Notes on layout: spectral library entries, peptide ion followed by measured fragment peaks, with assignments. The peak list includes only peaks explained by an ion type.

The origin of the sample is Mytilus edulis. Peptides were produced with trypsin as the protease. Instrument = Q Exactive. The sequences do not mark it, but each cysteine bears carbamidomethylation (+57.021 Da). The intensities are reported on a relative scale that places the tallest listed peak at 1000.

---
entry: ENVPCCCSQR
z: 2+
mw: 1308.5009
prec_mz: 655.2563
msms:
- [102.0547, 42, "a1"]
- [175.1182, 61, "y1"]
- [216.0968, 49, "a2"]
- [226.0816, 271, "b2-H2O"]
- [230.0944, 50, "int PC-CO"]
- [244.0918, 396, "b2"]
- [258.0898, 73, "int PC"]
- [303.1754, 13, "y2"]
- [343.1576, 14, "b3"]
- [390.2050, 15, "y3"]
- [418.1218, 12, "int PCC"]
- [435.6524, 21, "y6^2"]
- [484.1789, 380, "y7^2"]
- [550.2397, 60, "y4"]
- [710.2675, 156, "y5"]
- [870.2990, 205, "y6"]
- [950.3188, 46, "y7-NH3"]
- [967.3506, 1000, "y7"]
- [1066.4158, 40, "y8"]
Chance of being right: 99%

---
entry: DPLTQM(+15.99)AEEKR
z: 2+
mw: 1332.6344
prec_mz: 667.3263
msms:
- [102.0549, 183, "imm E"]
- [175.1182, 1000, "y1"]
- [185.0909, 274, "a2"]
- [213.0871, 274, "b2"]
- [303.2127, 573, "y2"]
- [326.1719, 234, "b3"]
- [504.7346, 217, "y8^2"]
- [632.3304, 229, "y5"]
- [779.3634, 254, "y6"]
- [907.4153, 228, "y7"]
- [944.4746, 787, "y8-CH4SO"]
- [1008.4756, 562, "y8"]
Chance of being right: 99%

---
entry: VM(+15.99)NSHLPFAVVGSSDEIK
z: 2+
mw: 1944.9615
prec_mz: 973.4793
msms:
- [147.1119, 45, "y1"]
- [244.1286, 33, "int VGS"]
- [247.1109, 33, "b2"]
- [260.1955, 86, "y2"]
- [297.1534, 19, "b3-CH4SO"]
- [316.1629, 52, "int PFA"]
- [338.1791, 36, "int SHL"]
- [339.1423, 30, "int NSH"]
- [361.1519, 43, "b3"]
- [371.2288, 33, "y3-H2O"]
- [389.2355, 28, "y3"]
- [415.2328, 38, "int PFAV"]
- [448.1763, 27, "b4"]
- [514.3011, 43, "int PFAVV"]
- [521.2423, 108, "b5-CH4SO"]
- [557.2471, 216, "a5"]
- [567.2316, 93, "b5-H2O"]
- [585.2424, 264, "b5"]
- [591.2963, 43, "y5"]
- [634.3273, 309, "b6-CH4SO"]
- [670.3314, 179, "a6"]
- [678.3250, 29, "y6"]
- [698.3255, 359, "b6"]
- [735.3514, 259, "y7"]
- [834.4099, 172, "y8"]
- [933.4812, 34, "y9"]
- [941.4893, 125, "prec-CH4SO^2"]
- [1004.5300, 46, "y10"]
- [1013.4783, 92, "b9"]
- [1112.5498, 84, "b10"]
- [1248.6429, 1000, "y12"]
- [1361.7139, 117, "y13"]
- [1498.7892, 38, "y14"]
Chance of being right: 90%

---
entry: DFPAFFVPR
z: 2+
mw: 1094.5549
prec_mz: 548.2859
msms:
- [120.0808, 1000, "imm F"]
- [141.1021, 444, "int PA-CO"]
- [169.0977, 459, "int PA"]
- [175.1185, 127, "y1"]
- [235.1075, 788, "a2"]
- [255.1447, 317, "y2-NH3"]
- [272.1721, 199, "y2"]
- [316.1628, 123, "int FPA"]
- [371.2393, 134, "y3"]
- [417.2350, 110, "y7^2"]
- [518.3083, 532, "y4"]
- [665.3772, 768, "y5"]
- [736.4131, 613, "y6"]
- [833.4633, 772, "y7"]
Chance of being right: 99%

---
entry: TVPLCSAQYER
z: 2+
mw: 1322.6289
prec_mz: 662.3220
msms:
- [101.0709, 95, "imm Q"]
- [102.0552, 101, "imm E"]
- [112.0866, 17, "imm R-NH3"]
- [133.0432, 92, "imm C(cam)"]
- [136.0757, 91, "imm Y"]
- [158.0920, 30, "y1-NH3"]
- [173.1281, 531, "a2"]
- [175.1187, 293, "y1"]
- [183.1488, 720, "int PL-CO"]
- [197.1277, 19, "int VP"]
- [200.1030, 24, "int AQ"]
- [201.1233, 112, "b2"]
- [211.1436, 348, "int PL"]
- [274.1219, 20, "int LC"]
- [304.1620, 19, "y2"]
- [371.1738, 122, "int PLC"]
- [457.1995, 45, "y7^2"]
- [467.2228, 63, "y3"]
- [562.2620, 240, "y9^2"]
- [595.2809, 28, "y4"]
- [666.3250, 132, "y5"]
- [753.3504, 397, "y6"]
- [896.3631, 24, "y7-NH3"]
- [913.3816, 1000, "y7"]
- [1026.4629, 400, "y8"]
- [1123.5176, 663, "y9"]
Chance of being right: 99%

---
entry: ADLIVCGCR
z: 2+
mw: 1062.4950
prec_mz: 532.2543
msms:
- [86.0964, 1000, "imm L/I"]
- [88.0393, 18, "imm D"]
- [112.0865, 26, "imm R-NH3"]
- [133.0424, 32, "imm C(cam)"]
- [158.0917, 26, "y1-NH3"]
- [159.0756, 54, "a2"]
- [175.1180, 88, "y1"]
- [185.1642, 31, "int IV-CO"]
- [187.0704, 104, "b2"]
- [199.1798, 98, "int LI-CO"]
- [201.1226, 57, "int DL-CO"]
- [213.1589, 11, "int IV"]
- [218.0585, 26, "int CG"]
- [227.1743, 41, "int LI"]
- [229.1162, 34, "int DL"]
- [260.1055, 20, "int VC"]
- [272.1580, 37, "a3"]
- [300.1537, 256, "b3"]
- [318.1226, 23, "y2-NH3"]
- [375.1416, 49, "y3-NH3"]
- [378.0887, 22, "int CGC"]
- [385.2423, 33, "a4"]
- [392.1689, 98, "y3"]
- [413.2380, 25, "b4"]
- [535.1707, 64, "y4-NH3"]
- [552.1986, 339, "y4"]
- [634.2426, 30, "y5-NH3"]
- [651.2665, 769, "y5"]
- [764.3499, 283, "y6"]
- [877.4338, 57, "y7"]
Chance of being right: 99%